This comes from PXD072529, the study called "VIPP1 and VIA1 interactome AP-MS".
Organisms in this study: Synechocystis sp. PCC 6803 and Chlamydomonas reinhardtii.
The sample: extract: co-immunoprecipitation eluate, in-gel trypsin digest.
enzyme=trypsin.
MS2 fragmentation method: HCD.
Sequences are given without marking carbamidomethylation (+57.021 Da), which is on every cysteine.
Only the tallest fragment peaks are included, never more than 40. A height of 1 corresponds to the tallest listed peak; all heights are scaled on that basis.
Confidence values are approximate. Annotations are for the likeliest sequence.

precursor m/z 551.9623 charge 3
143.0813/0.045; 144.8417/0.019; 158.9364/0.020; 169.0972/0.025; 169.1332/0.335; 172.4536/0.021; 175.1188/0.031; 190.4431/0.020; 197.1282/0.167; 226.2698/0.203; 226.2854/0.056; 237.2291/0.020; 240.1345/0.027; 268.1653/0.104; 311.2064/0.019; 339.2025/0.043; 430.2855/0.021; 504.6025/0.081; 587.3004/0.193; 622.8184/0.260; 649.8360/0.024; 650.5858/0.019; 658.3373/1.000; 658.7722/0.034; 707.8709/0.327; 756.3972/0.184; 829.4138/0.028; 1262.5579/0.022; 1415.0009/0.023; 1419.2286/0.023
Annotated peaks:
b2 143.0813
internal AP 169.0972
internal PV-CO 169.1332
y1 175.1188
internal PV 197.1282
b3 240.1345
internal APV 268.1653
a4 311.2064
b4 339.2025
y3 430.2855
y16+++ 504.6025
y12++ 587.3004
y13++ 622.8184
y14++ 658.3373
y15++ 707.8709
y16++ 756.3972
y7-NH3 829.4138
Peptide matches:
* AAPVAAAGAGASAEEVRR | 0.90
PTMs: none
Bonds covered: 7 of 17
From protein: C2 NT-type domain-containing protein (CHLRE_09g392655v5, A0A2K3DEA8)
Location: 2078-2095
Species: Chlamydomonas reinhardtii
Measured neutral mass: 1652.865 Da
Residues the ladder does not order: A7-E15, V16-R17